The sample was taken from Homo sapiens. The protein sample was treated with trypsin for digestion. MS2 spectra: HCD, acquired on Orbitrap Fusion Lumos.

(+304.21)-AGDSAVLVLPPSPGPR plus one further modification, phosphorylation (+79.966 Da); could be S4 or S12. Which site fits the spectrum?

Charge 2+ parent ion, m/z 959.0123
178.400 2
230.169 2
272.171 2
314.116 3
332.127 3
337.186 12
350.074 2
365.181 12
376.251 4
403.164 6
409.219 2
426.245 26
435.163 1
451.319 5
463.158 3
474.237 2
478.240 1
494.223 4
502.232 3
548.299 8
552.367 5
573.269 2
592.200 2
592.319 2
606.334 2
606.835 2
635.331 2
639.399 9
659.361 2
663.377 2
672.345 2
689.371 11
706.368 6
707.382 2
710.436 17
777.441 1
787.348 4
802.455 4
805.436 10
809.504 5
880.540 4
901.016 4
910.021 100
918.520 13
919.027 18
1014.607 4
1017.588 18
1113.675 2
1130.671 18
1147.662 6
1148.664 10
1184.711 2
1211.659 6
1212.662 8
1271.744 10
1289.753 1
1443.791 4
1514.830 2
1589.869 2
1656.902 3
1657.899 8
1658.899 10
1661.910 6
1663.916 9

It is on S12, making the peptide (+304.21)-AGDSAVLVLPPS(+79.97)PGPR. When tested against b7 at 918.520, b8 at 1017.588 and b9 at 1130.671, the placement at S12 holds and the placement at S4 does not.

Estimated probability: 0.99
Matched peaks: precursor-H3PO4(2+) = 910.021, y4 = 426.245, b8 = 1017.588, b9 = 1130.671, b7 = 918.520, y7-H3PO4 = 689.371, b6 = 805.436, y13-H3PO4 = 1271.744, y11 M+1 = 1212.662, b3 = 548.299, y11 = 1211.659, b5 = 706.368, y8-H3PO4 = 802.455, y7 = 787.348, y15-H3PO4 = 1443.791, b1 = 376.251, y10-H3PO4 = 1014.607, y11(2+) M+1 = 606.835, y11-H3PO4 = 1113.675, y2 = 272.171, b4 = 635.331, y4-NH3 = 409.219, y12-H3PO4 = 1184.711, y11(2+) = 606.334, y6-H3PO4 = 592.319, a6 = 777.441